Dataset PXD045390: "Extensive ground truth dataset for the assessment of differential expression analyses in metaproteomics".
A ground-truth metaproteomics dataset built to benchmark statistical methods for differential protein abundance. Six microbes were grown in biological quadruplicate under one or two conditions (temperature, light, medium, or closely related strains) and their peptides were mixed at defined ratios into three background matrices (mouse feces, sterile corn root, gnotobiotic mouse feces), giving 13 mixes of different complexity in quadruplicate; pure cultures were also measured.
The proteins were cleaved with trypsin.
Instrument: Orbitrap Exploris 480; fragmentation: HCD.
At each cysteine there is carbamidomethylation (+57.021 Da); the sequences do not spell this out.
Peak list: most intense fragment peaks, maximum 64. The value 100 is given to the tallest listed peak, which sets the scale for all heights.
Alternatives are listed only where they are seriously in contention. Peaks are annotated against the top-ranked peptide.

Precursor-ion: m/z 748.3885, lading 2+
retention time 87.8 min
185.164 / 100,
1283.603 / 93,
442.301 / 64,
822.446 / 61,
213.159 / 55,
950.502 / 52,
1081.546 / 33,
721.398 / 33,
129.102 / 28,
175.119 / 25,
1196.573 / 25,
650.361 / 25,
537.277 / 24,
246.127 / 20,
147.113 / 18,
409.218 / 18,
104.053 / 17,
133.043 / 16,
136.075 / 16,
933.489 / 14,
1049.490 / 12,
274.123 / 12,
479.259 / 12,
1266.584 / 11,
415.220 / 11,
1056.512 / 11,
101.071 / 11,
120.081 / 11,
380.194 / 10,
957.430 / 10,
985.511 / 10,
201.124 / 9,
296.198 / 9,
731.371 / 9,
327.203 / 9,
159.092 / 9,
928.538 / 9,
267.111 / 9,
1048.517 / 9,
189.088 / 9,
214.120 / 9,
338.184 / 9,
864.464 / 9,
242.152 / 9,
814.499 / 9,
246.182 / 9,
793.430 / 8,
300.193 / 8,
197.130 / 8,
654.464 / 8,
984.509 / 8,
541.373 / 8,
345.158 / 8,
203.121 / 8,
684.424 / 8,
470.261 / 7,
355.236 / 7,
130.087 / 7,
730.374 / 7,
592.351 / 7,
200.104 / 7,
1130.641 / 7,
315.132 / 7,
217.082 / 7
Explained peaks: 175.119 = y1+, 338.184 = y2+, 409.218 = y3+, 537.277 = y4+, 650.361 = y5+, 721.398 = y6+, 822.446 = y7+, 950.502 = y8+, 1081.546 = y9+, 1196.573 = y10+, 1283.603 = y11+, 213.159 = b2+, 300.193 = b3+, 415.220 = b4+, 1266.584 = y11-NH3+, 185.164 = a2+, 200.104 = QA internal, 201.124 = LS internal, 242.152 = LQ internal, 101.071 = imm. Q, 104.053 = imm. M, 136.075 = imm. Y
Sequence: VLSDMQTALQAYR [90%]
Modifications: none; Chemical formula: C64H106N18O21S; Backbone bonds with an ion: 11 of 12; Precursor neutral mass: 1494.762 Da; Order not shown by the fragments: V1-L2
Probably mixed in: EHLVISNASCTTNCLVPVVK (3+), giving 147.113 = y1+, 246.182 = y2+, 267.111 = b2+, 380.194 = b3+, 442.301 = y4+, 479.259 = b4+, 541.373 = y5+